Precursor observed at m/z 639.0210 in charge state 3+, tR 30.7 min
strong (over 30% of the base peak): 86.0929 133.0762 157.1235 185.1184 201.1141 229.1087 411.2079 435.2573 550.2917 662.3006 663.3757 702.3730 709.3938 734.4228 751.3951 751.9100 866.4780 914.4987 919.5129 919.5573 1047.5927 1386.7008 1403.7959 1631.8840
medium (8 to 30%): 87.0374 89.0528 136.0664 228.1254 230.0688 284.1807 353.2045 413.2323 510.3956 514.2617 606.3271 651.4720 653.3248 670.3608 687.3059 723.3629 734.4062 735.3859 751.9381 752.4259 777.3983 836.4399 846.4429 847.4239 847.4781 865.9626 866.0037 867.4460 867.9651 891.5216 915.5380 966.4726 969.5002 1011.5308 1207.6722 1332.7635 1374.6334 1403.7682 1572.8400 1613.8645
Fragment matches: 1631.8840 [y(14)], 86.0929 [imm(L/I)], 1386.7008 [y(12)-NH3], 663.3757 [y(5)], 702.3730 [y(12)²⁺], 751.9100 [y(13)²⁺], 550.2917 [y(4)], 734.4228 [y(6)], 1047.5927 [y(8)], 919.5129 [y(7)], 1403.7682 [y(12)], 1613.8645 [y(14)-H2O], 413.2323 [b(4)], 865.9626 [y(15)²⁺]
Sequence: ALVEVAGDLQK[Carbamidomethyl]AIDFLR
Estimated probability: 75%
Next best: none found
Observed mass: 1914.041 Da

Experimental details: The sample: organism: Helicobacter pylori. Digestion protease: trypsin.